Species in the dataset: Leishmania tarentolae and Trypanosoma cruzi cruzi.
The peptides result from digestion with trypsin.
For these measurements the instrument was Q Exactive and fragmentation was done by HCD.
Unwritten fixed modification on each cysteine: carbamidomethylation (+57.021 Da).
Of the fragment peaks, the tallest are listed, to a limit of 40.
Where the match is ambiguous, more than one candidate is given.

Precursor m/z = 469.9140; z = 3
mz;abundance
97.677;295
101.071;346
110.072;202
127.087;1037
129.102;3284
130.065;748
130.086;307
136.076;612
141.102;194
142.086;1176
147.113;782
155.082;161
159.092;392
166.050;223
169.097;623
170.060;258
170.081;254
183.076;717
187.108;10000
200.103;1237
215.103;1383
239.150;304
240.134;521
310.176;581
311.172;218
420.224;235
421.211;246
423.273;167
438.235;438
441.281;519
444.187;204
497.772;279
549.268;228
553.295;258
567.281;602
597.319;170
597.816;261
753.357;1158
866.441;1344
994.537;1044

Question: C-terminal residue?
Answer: It is lysine (K).

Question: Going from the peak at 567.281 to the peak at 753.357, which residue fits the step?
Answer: The observed gap, 186.076, agrees with the residue mass of tryptophan (W), 186.079.

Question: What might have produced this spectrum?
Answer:
  DVAQKLWEQYK (99%)

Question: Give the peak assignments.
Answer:
immonium Q 101.071
y1-H2O 129.102
y1-NH3 130.086
immonium Y 136.076
y1 147.113
immonium W 159.092
a2 187.108
internal AQ 200.103
b2 215.103
y2 310.176
y3-H2O 420.224
y3-NH3 421.211
y3 438.235
internal AQKL 441.281
internal WEQ 444.187
y7++ 497.772
y4-H2O 549.268
y4 567.281
y9++ 597.319
y5 753.357
y6 866.441
y7 994.537